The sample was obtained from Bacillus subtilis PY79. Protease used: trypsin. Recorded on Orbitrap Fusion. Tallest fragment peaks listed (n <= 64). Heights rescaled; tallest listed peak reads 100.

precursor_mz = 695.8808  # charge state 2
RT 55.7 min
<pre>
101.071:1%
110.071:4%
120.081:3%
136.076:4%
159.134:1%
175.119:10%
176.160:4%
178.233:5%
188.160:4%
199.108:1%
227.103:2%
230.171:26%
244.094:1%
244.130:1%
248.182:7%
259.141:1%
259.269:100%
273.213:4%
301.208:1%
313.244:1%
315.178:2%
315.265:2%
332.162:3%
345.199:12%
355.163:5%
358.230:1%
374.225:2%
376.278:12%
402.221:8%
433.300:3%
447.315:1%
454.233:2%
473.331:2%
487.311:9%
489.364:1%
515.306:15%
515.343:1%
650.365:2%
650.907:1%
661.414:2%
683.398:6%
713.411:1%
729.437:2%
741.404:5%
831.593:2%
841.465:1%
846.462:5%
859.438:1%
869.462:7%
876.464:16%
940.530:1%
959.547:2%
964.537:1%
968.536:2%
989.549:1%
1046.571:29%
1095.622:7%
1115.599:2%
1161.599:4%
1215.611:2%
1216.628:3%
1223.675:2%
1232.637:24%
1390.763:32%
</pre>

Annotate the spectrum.
m/z 1390.763: prec
m/z 1046.571: y9
m/z 230.171: intact tag
m/z 876.464: y7
m/z 515.306: b3
m/z 345.199: b1
m/z 175.119: y1
m/z 487.311: a3
m/z 402.221: b2
m/z 869.462: b6
m/z 741.404: b5
m/z 355.163: int(PEQ)
m/z 120.081: immonium F
m/z 454.233: int(PEQV)
m/z 650.365: y5
m/z 968.536: b7
m/z 374.225: a2
m/z 1115.599: b8
m/z 859.438: y7-NH3
m/z 841.465: a6
m/z 101.071: immonium Q
m/z 259.141: y2-NH3
m/z 989.549: y8
m/z 940.530: a7
m/z 713.411: a5

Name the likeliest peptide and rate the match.
[+229.1629]-DGLPEQVFTR 99%

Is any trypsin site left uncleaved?
None.

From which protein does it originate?
Uncharacterized protein YkgA (ykgA, O34497), residues 80 to 89.

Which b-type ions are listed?
b1, b2, b3, b5, b6, b7 and b8.